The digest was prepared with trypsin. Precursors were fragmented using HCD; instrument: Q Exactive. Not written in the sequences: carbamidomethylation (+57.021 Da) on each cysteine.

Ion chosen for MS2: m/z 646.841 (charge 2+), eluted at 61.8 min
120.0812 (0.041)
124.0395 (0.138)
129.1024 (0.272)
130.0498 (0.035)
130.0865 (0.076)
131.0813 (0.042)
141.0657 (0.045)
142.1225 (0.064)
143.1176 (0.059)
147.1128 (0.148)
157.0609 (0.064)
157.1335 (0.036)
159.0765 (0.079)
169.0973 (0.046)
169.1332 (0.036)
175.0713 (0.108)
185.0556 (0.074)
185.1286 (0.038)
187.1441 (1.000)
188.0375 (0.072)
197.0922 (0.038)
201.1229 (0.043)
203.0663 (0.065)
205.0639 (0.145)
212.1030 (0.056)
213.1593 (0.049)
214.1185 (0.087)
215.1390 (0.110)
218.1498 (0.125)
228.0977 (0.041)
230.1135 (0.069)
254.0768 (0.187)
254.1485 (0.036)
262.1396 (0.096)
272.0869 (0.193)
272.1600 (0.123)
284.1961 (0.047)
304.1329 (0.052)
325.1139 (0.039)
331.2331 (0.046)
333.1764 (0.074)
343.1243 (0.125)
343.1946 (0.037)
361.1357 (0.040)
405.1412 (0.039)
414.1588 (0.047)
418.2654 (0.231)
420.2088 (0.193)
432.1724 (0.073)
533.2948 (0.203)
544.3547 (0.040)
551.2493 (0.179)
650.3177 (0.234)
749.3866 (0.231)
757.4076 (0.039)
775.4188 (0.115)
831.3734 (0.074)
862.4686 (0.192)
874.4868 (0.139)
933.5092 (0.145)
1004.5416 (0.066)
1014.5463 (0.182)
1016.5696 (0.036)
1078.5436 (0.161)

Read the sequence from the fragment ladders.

Precursor m/z 646.841, charge 2+, neutral mass 1291.667 Da.

y series, read from the C-terminus, starting from water plus a proton (19.018):
y1 147.1128: +128.0950 = K
y2 218.1498: +71.0370 = A
y3 331.2331: +113.0833 = L/I
y4 418.2654: +87.0323 = S
y5 533.2948: +115.0294 = a mass that would fit D
y7 775.4188: +242.1240 = tentatively E + L/I, or K + N, order unknown
y8 874.4868: +99.0680 = V
y10 1078.5436: +204.0568 = tentatively G + M(+15.99), order unknown
Remainder from the last y ion to MH+: 214.13 = tentatively L/I + T, order unknown

b series, N-terminal residue first, counted from a proton (1.007):
b2 215.1390: +214.1317 = tentatively L/I + T, order unknown
b3 272.1600: +57.0210 = G

Given the precursor mass, the b ion at 272.1600 and the y ion at 874.4868 break bonds that are 147.04 apart: M(+15.99)

Together the steps give [214.1317 Da]GM[Oxidation]V[242.1240 Da][115.0294 Da]SLAK, with each open stretch written as its mass. Read L as L or I.

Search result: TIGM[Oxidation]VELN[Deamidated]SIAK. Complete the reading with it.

214.1317 = TI (calculated 214.132)
242.1240 = EL (calculated 242.127)
115.0294 = N[Deamidated] (calculated 115.027)
Its calculated mass is 1291.669 Da, and the precursor gives 1291.667.

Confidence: 0.99
Annotation:
147.1128: y1+
218.1498: y2+
331.2331: y3+
418.2654: y4+
533.2948: y5+
775.4188: y7+
874.4868: y8+
1078.5436: y10+
215.1390: b2+
272.1600: b3+
129.1024: y1-H2O+
130.0865: y1-NH3+
201.1229: y2-NH3+
757.4076: y7-H2O+
1014.5463: y10-CH4SO+
254.1485: b3-H2O+
187.1441: a2+
304.1329: int(GM[Oxidation]V)